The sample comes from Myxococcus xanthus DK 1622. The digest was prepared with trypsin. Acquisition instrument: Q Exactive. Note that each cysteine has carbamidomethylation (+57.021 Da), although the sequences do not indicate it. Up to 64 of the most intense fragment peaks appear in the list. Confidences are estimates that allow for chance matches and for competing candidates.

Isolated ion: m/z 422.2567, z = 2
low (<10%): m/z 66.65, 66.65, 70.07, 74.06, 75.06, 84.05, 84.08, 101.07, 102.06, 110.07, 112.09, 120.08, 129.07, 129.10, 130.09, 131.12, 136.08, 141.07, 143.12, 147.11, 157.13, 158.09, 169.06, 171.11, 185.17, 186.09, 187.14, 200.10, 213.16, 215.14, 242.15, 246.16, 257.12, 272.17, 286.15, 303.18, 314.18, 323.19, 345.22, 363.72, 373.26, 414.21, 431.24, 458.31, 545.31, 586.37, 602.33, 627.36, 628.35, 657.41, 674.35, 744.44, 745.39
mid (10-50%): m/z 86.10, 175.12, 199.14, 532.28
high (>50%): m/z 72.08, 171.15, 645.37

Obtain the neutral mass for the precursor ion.
Mass (neutral) 842.499 Da, computed as (m/z − 1.00728) × 2.

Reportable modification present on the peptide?
No modification to report.

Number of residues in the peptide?
Number of residues: 7.

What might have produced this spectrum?
VVLTQQR, 99%

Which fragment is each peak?
72.08 = imm(V), 74.06 = imm(T), 84.05 = imm(Q-NH3), 86.10 = imm(L/I), 101.07 = imm(Q), 112.09 = imm(R-NH3), 158.09 = y1-NH3+, 171.15 = a2+, 175.12 = y1+, 185.17 = VL-CO internal, 187.14 = LT-CO internal, 199.14 = b2+, 213.16 = VL internal, 215.14 = LT internal, 257.12 = QQ internal, 286.15 = y2-NH3+, 303.18 = y2+, 314.18 = y5-H2O++, 323.19 = y5++, 363.72 = y6-H2O++, 414.21 = y3-NH3+, 431.24 = y3+, 532.28 = y4+, 627.36 = y5-H2O+, 628.35 = y5-NH3+, 645.37 = y5+, 744.44 = y6+
Further peaks fit a co-eluting peptide: VAEGDVVR (2+, m/z 422.73): 171.11 = b2+, 373.26 = y3+, 545.31 = y5+, 674.35 = y6+, 745.39 = y7+